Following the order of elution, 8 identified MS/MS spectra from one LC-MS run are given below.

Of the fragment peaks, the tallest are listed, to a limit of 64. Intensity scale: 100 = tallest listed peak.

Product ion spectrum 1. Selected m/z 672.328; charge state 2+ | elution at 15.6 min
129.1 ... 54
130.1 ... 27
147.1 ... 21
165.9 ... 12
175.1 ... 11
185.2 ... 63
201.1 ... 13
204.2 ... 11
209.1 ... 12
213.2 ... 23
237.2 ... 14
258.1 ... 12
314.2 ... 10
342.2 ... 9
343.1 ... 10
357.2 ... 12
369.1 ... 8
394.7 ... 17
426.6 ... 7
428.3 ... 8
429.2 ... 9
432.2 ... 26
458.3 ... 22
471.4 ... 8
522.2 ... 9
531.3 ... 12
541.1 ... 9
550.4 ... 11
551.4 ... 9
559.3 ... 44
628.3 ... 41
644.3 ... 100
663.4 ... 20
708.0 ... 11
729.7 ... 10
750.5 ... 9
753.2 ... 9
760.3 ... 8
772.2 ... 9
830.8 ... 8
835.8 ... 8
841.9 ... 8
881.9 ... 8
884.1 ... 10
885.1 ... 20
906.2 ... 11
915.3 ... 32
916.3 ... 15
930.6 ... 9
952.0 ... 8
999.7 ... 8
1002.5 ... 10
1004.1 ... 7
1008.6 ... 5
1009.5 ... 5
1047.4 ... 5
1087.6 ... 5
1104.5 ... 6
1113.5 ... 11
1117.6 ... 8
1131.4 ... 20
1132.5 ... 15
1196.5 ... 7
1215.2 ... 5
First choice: LVESPEEQPMKG
Match probability: 0.98
Mods: none
Observed mass: 1342.641 Da
Ion assignments: 204.2 is y2; 432.2 is y4; 915.3 is y8; 458.3 is y8^2; 1002.5 is y9; 1131.4 is y10; 213.2 is b2; 342.2 is b3; 429.2 is b4; 185.2 is a2; 314.2 is a3; 663.4 is p-H2O^2; 916.3 is y8 iso1; 1132.5 is y10 iso1

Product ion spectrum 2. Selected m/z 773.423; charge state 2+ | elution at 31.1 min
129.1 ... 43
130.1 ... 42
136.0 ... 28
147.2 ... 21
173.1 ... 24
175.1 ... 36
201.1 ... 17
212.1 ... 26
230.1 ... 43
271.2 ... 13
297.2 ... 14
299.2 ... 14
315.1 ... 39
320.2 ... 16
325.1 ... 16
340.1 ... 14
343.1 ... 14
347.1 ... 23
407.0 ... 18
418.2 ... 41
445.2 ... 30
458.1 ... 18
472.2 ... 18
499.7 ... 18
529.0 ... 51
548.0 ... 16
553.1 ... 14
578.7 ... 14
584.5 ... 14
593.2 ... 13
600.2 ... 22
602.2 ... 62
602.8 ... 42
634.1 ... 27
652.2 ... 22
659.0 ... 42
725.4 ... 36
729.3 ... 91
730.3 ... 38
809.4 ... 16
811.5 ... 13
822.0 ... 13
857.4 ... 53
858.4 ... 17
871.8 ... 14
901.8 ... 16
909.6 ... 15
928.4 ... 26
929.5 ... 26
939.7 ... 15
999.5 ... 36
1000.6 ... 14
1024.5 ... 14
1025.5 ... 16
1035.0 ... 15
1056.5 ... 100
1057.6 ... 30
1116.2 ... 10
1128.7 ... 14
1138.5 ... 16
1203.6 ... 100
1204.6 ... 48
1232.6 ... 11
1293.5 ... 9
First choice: AASIFGAAKPVDTAAR
Match probability: 0.99
Mods: none
Observed mass: 1544.831 Da
Ion assignments: 175.1 is y1; 418.2 is y4; 729.3 is y7; 857.4 is y8; 928.4 is y9; 999.5 is y10; 1056.5 is y11; 529.0 is y11^2; 1203.6 is y12; 602.2 is y12^2; 659.0 is y13^2; 230.1 is b3; 343.1 is b4; 1128.7 is b12; 299.2 is y3-H2O; 212.1 is b3-H2O; 325.1 is b4-H2O; 472.2 is b5-H2O; 600.2 is b7-H2O; 730.3 is y7 iso1; 858.4 is y8 iso1; 1000.6 is y10 iso1; 1057.6 is y11 iso1; 1204.6 is y12 iso1

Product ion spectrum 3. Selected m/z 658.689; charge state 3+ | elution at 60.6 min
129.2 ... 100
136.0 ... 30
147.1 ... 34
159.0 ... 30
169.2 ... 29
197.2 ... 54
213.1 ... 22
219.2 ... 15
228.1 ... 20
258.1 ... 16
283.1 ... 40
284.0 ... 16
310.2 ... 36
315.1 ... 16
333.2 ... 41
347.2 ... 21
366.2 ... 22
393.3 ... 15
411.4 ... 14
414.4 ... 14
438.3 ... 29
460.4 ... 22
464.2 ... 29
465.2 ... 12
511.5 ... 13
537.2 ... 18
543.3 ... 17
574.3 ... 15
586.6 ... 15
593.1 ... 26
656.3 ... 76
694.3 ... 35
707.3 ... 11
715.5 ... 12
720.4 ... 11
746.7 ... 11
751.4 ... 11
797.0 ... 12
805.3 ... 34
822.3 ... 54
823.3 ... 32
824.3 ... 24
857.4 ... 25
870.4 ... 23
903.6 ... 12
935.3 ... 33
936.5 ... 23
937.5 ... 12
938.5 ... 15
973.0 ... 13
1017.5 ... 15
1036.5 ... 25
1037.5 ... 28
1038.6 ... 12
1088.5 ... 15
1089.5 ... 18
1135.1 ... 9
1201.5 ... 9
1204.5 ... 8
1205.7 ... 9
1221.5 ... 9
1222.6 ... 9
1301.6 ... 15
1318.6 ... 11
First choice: FAKPVLPGQTLQTEMWK
Match probability: 0.99
Mods: none
Observed mass: 1973.045 Da
Ion assignments: 147.1 is y1; 333.2 is y2; 464.2 is y3; 593.1 is y4; 694.3 is y5; 822.3 is y6; 935.3 is y7; 1036.5 is y8; 1221.5 is y10; 1318.6 is y11; 219.2 is b2; 347.2 is b3; 543.3 is b5; 656.3 is b6; 938.5 is b9; 315.1 is y2-H2O; 1204.5 is y10-NH3; 707.3 is y12-H2O^2; 511.5 is b10-H2O^2; 805.3 is y6-NH3 or y14-H2O^2; 159.0 is Imm-W; 465.2 is y3 iso1; 823.3 is y6 iso1; 936.5 is y7 iso1

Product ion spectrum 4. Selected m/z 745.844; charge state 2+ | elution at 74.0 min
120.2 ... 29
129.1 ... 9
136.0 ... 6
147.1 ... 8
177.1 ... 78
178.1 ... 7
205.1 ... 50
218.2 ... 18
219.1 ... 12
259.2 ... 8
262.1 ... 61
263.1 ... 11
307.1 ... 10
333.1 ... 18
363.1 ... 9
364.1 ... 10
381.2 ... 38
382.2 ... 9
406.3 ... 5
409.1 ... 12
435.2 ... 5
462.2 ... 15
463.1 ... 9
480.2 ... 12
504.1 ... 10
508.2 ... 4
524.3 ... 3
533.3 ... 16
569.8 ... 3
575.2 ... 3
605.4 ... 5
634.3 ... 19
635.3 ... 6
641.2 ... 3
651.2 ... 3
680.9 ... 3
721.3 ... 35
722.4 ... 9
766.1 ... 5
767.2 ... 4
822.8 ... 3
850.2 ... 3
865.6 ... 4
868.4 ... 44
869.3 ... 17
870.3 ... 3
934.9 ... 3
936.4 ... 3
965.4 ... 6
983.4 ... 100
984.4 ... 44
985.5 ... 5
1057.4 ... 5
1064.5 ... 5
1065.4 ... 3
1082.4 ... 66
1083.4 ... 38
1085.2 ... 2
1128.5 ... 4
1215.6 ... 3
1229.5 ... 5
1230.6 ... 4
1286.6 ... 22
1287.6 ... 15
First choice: GFGFVDFSTAEDAK
Match probability: 0.99
Mods: none
Observed mass: 1489.673 Da
Ion assignments: 147.1 is y1; 218.2 is y2; 333.1 is y3; 462.2 is y4; 533.3 is y5; 634.3 is y6; 721.3 is y7; 868.4 is y8; 983.4 is y9; 1082.4 is y10; 1229.5 is y11; 1286.6 is y12; 205.1 is b2; 262.1 is b3; 409.1 is b4; 508.2 is b5; 129.1 is y1-H2O; 965.4 is y9-H2O; 1064.5 is y10-H2O; 177.1 is a2; 381.2 is a4; 480.2 is a5; 120.2 is Imm-F; 635.3 is y6 iso1; 722.4 is y7 iso1; 869.3 is y8 iso1; 984.4 is y9 iso1; 1083.4 is y10 iso1; 1230.6 is y11 iso1; 1287.6 is y12 iso1

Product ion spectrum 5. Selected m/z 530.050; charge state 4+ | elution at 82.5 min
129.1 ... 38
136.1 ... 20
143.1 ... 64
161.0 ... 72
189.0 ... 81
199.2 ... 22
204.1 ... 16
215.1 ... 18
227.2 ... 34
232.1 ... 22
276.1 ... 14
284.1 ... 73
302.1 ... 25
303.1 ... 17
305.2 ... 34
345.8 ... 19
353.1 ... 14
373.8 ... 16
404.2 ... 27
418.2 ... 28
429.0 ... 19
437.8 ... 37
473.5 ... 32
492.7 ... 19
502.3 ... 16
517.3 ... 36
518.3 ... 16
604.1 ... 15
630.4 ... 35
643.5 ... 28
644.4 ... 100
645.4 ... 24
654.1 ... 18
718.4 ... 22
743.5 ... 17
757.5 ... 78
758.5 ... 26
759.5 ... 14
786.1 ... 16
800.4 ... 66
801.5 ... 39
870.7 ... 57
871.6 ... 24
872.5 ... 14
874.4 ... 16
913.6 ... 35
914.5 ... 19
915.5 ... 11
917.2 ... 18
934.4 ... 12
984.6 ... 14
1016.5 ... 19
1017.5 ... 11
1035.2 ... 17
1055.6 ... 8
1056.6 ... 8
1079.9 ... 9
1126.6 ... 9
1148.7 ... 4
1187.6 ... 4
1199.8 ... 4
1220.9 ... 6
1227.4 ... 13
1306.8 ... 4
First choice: STPREFLCQAALGLILKEK
Match probability: 0.99
Mods: none
Observed mass: 2116.171 Da
Ion assignments: 276.1 is y2; 404.2 is y3; 517.3 is y4; 630.4 is y5; 743.5 is y6; 800.4 is y7; 913.6 is y8; 984.6 is y9; 492.7 is y9^2; 1055.6 is y10; 189.0 is b2; 718.4 is b6; 934.4 is b8; 129.1 is y1-H2O; 1187.6 is b11-NH3; 161.0 is a2; 518.3 is y4 iso1; 801.5 is y7 iso1; 914.5 is y8 iso1

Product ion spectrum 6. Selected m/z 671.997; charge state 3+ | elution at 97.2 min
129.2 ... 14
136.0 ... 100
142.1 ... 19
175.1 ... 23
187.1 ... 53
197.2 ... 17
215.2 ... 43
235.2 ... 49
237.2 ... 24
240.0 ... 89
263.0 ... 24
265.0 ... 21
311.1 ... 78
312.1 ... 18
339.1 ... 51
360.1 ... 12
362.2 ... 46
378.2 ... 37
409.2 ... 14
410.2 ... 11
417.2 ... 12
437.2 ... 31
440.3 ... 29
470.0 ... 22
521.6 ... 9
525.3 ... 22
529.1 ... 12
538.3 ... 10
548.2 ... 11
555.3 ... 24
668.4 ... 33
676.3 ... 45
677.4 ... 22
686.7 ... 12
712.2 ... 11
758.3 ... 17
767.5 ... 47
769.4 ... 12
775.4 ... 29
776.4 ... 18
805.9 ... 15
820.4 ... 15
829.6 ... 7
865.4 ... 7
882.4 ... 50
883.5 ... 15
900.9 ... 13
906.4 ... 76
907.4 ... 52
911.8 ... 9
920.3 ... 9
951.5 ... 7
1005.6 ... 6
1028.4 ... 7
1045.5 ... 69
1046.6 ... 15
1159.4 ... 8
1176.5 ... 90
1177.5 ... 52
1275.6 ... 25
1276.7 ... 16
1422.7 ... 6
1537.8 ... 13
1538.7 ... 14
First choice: ITYVDFVMYDVLDQHR
Match probability: 0.99
Mods: none
Observed mass: 2012.969 Da
Ion assignments: 175.1 is y1; 440.3 is y3; 555.3 is y4; 668.4 is y5; 767.5 is y6; 882.4 is y7; 1045.5 is y8; 1176.5 is y9; 1275.6 is y10; 1422.7 is y11; 712.2 is y11^2; 1537.8 is y12; 769.4 is y12^2; 900.9 is y14^2; 215.2 is b2; 378.2 is b3; 920.3 is b15^2; 538.3 is y4-NH3; 865.4 is y7-NH3; 1028.4 is y8-NH3; 1159.4 is y9-NH3; 197.2 is b2-H2O; 360.1 is b3-H2O; 820.4 is b7-H2O; 187.1 is a2; 136.0 is Imm-Y; 883.5 is y7 iso1; 1046.6 is y8 iso1; 1177.5 is y9 iso1; 1276.7 is y10 iso1; 1538.7 is y12 iso1

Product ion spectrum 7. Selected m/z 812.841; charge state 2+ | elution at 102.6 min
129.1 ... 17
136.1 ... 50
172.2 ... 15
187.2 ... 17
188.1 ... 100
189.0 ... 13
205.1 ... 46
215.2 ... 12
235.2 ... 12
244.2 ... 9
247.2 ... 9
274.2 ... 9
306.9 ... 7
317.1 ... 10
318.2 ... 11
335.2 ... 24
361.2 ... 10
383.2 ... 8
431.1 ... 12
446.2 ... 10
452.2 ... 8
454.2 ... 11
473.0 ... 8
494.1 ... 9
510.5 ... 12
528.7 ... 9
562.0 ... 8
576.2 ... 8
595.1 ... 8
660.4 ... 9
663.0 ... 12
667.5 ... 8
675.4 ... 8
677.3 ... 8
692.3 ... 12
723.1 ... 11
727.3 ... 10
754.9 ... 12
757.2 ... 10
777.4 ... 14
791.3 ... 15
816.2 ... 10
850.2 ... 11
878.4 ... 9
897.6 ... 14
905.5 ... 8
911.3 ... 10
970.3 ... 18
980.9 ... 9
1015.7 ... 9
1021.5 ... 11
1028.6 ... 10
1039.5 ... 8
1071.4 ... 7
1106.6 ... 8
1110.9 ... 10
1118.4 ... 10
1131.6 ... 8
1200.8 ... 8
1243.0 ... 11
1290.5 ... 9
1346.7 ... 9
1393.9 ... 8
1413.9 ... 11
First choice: GNYFMGGSDGGYTIW
Match probability: 0.90
Mods: none
Observed mass: 1623.667 Da
Ion assignments: 205.1 is y1; 172.2 is b2; 335.2 is b3; 727.3 is b7; 187.2 is y1-H2O; 188.1 is y1-NH3; 317.1 is b3-H2O; 595.1 is b5-H2O; 911.3 is b9-H2O; 454.2 is a4; 318.2 is y2 or b3-NH3; 1290.5 is y12 or b13-NH3; 136.1 is Imm-Y

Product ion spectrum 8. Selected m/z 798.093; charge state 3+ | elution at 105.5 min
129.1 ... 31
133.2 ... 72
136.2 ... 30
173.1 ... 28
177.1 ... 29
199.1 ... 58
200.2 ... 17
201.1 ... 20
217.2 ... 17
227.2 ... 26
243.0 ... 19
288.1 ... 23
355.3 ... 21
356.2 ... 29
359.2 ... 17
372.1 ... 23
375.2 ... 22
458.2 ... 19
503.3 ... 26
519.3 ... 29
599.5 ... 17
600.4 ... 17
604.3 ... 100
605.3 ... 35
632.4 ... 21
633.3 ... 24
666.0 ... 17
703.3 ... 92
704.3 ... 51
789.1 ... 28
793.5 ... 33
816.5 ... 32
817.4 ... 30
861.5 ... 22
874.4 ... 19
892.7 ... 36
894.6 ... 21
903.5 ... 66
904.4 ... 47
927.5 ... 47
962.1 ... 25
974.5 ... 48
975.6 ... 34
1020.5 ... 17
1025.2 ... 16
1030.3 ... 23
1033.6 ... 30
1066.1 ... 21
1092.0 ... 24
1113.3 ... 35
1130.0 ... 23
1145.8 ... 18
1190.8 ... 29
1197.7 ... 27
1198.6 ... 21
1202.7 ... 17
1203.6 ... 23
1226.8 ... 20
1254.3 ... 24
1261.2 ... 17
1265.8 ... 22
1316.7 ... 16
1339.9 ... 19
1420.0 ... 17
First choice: IIEYLVQDDLSEASLVTQSLR
Match probability: 0.99
Mods: none
Observed mass: 2391.257 Da
Ion assignments: 288.1 is y2; 375.2 is y3; 503.3 is y4; 604.3 is y5; 703.3 is y6; 816.5 is y7; 903.5 is y8; 227.2 is b2; 356.2 is b3; 519.3 is b4; 632.4 is b5; 1202.7 is b10; 789.1 is b14^2; 199.1 is a2; 974.5 is y9 or b8; 136.2 is Imm-Y; 605.3 is y5 iso1; 704.3 is y6 iso1; 904.4 is y8 iso1

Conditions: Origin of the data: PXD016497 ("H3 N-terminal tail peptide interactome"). The sample was taken from Xenopus laevis. Experimental condition: material: egg extract; extract: biotinylated H3.3 N-terminal tail peptide pull-down, streptavidin beads. Cleaved with trypsin. Which instrument and fragmentation? Orbitrap Fusion and HCD. The fragment scans are low resolution (about ±0.5 m/z).